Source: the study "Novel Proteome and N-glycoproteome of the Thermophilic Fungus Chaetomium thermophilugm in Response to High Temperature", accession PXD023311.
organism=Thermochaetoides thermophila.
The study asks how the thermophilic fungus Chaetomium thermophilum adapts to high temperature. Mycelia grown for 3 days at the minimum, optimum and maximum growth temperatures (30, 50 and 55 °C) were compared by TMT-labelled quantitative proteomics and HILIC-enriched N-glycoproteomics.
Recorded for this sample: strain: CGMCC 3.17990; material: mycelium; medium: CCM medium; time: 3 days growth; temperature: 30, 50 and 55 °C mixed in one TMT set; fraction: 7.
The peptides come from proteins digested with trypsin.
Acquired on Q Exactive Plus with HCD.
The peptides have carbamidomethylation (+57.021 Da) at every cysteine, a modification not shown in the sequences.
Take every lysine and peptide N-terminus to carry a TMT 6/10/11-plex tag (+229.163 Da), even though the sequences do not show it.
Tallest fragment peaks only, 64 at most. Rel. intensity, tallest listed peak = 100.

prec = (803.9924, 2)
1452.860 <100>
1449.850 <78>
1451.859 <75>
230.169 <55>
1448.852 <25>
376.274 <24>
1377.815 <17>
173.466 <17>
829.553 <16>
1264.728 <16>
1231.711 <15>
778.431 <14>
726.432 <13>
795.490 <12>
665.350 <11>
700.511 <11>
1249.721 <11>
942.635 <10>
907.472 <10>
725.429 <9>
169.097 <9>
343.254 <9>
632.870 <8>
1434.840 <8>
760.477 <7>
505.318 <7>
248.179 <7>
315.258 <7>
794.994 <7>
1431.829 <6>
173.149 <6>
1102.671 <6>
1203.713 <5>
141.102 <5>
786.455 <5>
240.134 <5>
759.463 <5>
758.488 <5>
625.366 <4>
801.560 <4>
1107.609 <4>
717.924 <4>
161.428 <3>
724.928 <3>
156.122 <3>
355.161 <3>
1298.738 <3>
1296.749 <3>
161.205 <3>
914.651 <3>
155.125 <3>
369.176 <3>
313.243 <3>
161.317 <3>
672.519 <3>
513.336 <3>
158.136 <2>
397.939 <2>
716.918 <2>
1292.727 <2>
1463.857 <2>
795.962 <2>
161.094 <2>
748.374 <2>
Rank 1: IKELCEK 99%
Modifications: only the fixed ones | Calculated monoisotopic mass: 1605.9732 Da | Error: -1.9 ppm | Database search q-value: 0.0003 | From protein: glutamine--fructose-6-phosphate transaminase (isomerizing) (CTHT_0003740, G0RZP9) | Location: 597-603 | Protein's organism: Chaetomium thermophilum | Measured neutral mass: 1605.970 Da
Fragment matches: cleaved tag at 230.17, y1 at 376.27, b3 at 829.55, y6 at 1264.73, b6 at 1231.71, y4 at 778.43, precursor-H2O²⁺ isotope at 795.49, y3 at 665.35, b2 at 700.51, b4 at 942.64, y5 at 907.47, b1 at 343.25, y6²⁺ at 632.87, y2 at 505.32, a1 at 315.26, precursor-H2O²⁺ at 794.99, b5 at 1102.67, a6 at 1203.71, a3 at 801.56, a2 at 672.52